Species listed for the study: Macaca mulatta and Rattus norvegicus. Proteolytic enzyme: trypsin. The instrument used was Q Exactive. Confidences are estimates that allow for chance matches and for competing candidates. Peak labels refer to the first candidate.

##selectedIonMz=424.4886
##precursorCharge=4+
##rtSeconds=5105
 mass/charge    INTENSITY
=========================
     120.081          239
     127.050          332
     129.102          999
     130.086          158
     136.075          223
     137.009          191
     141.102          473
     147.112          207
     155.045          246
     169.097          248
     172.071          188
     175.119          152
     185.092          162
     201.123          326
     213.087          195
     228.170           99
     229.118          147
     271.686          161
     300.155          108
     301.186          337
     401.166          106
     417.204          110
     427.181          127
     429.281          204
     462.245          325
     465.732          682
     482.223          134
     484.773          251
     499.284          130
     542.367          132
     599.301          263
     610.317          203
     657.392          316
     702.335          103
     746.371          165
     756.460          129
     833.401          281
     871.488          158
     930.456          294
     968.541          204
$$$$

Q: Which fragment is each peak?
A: y1 +K 147.112, y3 +GP 301.186, y4 +K 429.281, y5 +I 542.367, y5++ 271.686, y6 +D 657.392, y7 +V 756.460, y8 +D 871.488, y9 +P 968.541, y9++ 484.773, b2 +VE 229.118, b4 +GD 401.166, y1-H2O 129.102, y1-NH3 130.086, b5-H2O 482.223, b6-H2O 610.317, a2 201.123, int(PDVD) 427.181

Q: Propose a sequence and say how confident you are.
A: VEGDVKVPDVDIKGPK [95%]
Looks chimeric with: GNPAPSFHWTR, charge 3, m/z 423.88; its peaks: b2 172.071, y1 175.119, y3 462.245, y4 599.301, y5 746.371, y6 833.401, y7 930.456